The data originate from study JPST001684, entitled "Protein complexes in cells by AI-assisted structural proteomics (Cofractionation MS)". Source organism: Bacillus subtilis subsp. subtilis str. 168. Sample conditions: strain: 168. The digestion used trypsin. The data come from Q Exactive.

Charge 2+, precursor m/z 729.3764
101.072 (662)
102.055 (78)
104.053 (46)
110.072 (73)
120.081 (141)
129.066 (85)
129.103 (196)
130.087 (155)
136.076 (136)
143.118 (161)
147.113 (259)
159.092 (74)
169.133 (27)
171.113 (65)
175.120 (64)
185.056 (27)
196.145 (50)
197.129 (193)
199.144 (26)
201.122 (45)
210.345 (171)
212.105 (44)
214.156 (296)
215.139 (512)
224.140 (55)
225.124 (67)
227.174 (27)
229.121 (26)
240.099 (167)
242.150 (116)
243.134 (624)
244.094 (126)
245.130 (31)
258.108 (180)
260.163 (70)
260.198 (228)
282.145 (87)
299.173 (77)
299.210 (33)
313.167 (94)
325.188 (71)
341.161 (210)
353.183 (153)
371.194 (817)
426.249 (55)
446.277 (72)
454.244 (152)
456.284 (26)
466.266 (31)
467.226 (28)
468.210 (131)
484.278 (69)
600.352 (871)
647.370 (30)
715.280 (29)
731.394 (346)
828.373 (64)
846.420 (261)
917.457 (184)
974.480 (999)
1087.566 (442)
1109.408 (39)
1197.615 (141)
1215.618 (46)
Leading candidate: LEQLGADMPGWIK [0.99]
Chemical formula: C66H104N16O19S
Calculated monoisotopic mass: 1456.7384 Da
Mass error: -0.1 ppm
Matched intensity: 83%
Bond coverage: 10 of 12
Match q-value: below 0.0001
Protein match: Probable 3-hydroxyacyl-CoA dehydrogenase (fadN, O32178)
Species: Bacillus subtilis
Observed mass: 1456.738 Da
Assigned peaks: imm(Q) at 101.072; imm(E) at 102.055; imm(M) at 104.053; int. GA at 129.066; y1-H2O at 129.103; y1-NH3 at 130.087; int. LG-CO at 143.118; y1 at 147.113; imm(W) at 159.092; int. LG at 171.113; int. QL-CO at 214.156; a2 at 215.139; b2-H2O at 225.124; int. EQ-H2O at 240.099; int. QL at 242.150; b2 at 243.134; int. GAD at 244.094; int. EQ at 258.108; y2 at 260.198; int. QLG at 299.173; int. PGW at 341.161; b3-H2O at 353.183; b3 at 371.194; y3 at 446.277; int. PGWI at 454.244; a4 at 456.284; b4-H2O at 466.266; b4 at 484.278; y5 at 600.352; y6 at 731.394; y7 at 846.420; y8 at 917.457; y9 at 974.480; y10 at 1087.566; y11-H2O at 1197.615; y11 at 1215.618